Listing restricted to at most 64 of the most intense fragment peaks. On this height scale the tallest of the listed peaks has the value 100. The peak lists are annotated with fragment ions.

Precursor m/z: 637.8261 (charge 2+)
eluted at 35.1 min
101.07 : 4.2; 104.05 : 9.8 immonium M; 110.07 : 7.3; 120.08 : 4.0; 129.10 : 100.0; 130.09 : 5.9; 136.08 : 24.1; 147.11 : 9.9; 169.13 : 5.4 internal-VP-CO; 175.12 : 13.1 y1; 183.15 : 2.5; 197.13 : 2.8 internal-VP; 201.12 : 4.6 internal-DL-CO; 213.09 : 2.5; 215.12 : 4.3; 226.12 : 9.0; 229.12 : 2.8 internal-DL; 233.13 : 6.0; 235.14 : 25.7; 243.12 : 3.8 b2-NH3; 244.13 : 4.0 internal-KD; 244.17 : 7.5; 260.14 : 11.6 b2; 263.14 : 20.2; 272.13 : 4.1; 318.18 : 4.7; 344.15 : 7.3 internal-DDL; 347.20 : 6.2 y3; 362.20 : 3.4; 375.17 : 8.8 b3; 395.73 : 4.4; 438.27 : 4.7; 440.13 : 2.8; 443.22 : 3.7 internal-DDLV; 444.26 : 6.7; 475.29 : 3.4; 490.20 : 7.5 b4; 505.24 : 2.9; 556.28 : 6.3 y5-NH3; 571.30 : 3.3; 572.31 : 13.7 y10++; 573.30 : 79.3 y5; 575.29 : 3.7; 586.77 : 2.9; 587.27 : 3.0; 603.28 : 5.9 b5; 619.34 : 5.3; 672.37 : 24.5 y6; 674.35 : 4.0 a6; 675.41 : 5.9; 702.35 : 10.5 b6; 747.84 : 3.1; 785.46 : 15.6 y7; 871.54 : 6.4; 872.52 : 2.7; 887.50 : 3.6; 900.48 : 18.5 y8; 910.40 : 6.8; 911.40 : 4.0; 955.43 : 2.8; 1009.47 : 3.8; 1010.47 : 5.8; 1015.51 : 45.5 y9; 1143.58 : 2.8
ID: MKDDLVPETAR
ID confidence: high
Bond coverage: 8 of 10
Protein match: Zinc finger protein 512B (ZNF512B, Q96KM6)
Location: 711-721
Order taken from the database: P7-E8, T9-A10

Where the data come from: The sample was sourced from Homo sapiens. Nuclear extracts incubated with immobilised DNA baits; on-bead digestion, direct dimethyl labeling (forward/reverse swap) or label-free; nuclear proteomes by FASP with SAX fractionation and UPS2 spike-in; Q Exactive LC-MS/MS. Proteolysis was carried out with trypsin. Method used for fragmentation: HCD.